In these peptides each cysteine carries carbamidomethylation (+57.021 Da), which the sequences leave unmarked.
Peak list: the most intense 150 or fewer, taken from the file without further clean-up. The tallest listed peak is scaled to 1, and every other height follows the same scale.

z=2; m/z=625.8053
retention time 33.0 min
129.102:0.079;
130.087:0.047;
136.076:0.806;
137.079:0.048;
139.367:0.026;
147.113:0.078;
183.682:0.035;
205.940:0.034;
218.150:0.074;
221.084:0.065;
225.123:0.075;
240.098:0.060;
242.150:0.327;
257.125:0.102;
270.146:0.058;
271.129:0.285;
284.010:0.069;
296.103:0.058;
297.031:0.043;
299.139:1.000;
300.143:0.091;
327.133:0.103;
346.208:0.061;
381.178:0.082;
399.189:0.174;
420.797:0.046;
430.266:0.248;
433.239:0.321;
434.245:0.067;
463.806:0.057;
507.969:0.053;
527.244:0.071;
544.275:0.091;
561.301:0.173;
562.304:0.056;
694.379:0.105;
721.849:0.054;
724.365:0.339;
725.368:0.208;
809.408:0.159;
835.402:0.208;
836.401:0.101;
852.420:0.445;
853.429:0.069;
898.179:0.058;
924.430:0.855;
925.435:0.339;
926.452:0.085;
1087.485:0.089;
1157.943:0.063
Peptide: (ac)-DLQQYQSQAK
ID confidence: confident, 99%
Modified residues: acetylation on the N-terminus
Molecular formula: C53H83N15O20
Mass error: +1.7 ppm
Bonds covered: 8 of 9
Observed mass: 1249.596 Da
Stretches of unproven order: D1-L2
Fragment ions: 129.102: y1-H2O+ | 130.087: y1-NH3+ | 136.076: Imm-Y | 137.079: Imm-Y M+1 | 147.113: y1+ | 218.150: y2+ | 242.150: int. LQ | 257.125: int. QQ | 271.129: b2+ | 346.208: y3+ | 381.178: b3-H2O+ | 399.189: b3+ | 433.239: y4+ | 434.245: y4+ M+1 | 527.244: b4+ | 544.275: y5-NH3+ | 561.301: y5+ | 562.304: y5+ M+1 | 724.365: y6+ | 725.368: y6+ M+1 | 835.402: y7-NH3+ | 836.401: y7-NH3+ M+1 | 852.420: y7+ | 853.429: y7+ M+1

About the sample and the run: This sample is of Homo sapiens origin. The digest was prepared with trypsin. Fragmentation: HCD.